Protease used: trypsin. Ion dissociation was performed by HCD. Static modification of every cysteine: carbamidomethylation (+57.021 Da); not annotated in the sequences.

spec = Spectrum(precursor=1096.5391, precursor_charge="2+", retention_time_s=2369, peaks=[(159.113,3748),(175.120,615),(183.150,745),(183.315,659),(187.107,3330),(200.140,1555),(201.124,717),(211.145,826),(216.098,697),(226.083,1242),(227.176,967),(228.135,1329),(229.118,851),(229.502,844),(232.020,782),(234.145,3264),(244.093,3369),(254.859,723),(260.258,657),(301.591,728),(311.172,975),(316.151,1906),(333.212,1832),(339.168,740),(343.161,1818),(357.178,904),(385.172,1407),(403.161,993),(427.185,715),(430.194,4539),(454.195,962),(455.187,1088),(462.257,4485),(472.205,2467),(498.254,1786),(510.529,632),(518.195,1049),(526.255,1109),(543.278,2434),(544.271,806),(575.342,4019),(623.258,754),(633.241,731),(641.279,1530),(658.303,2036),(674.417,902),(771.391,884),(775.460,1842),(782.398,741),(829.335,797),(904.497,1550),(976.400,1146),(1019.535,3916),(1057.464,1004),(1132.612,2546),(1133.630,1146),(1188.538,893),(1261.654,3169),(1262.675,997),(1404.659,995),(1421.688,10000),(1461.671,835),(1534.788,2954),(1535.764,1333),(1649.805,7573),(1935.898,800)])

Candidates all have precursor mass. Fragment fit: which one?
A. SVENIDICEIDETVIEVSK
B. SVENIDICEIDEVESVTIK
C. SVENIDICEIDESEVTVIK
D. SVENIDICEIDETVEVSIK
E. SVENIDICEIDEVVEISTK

A. Matched b and y ions by option: 19 for A, 14 for B, 14 for C, 16 for D and 14 for E.

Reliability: 99%
Matched peaks: 1421.688 [y12] | 1649.805 [y14] | 430.194 [b4] | 462.257 [y4] | 575.342 [y5] | 1019.535 [y9] | 159.113 [a2] | 244.093 [int. EN] | 187.107 [b2] | 234.145 [y2] | 1261.654 [y11] | 1534.788 [y13] | 1132.612 [y10] | 472.205 [int. ENID] | 543.278 [b5] | 658.303 [b6] | 316.151 [b3] | 775.460 [y7] | 333.212 [y3] | 343.161 [int. VEN] | 200.140 [int. NI-CO] | 904.497 [y8] | 641.279 [b6-NH3] | 228.135 [int. NI] | 226.083 [int. EN-H2O] | 526.255 [b5-NH3] | 518.195 [int. DICE] | 1404.659 [y12-NH3] | 357.178 [int. ENI] | 674.417 [y6] | 771.391 [b7] | 229.118 [int. VE] | 339.168 [int. ENI-H2O] | 201.124 [int. TV] | 216.098 [int. EN-CO]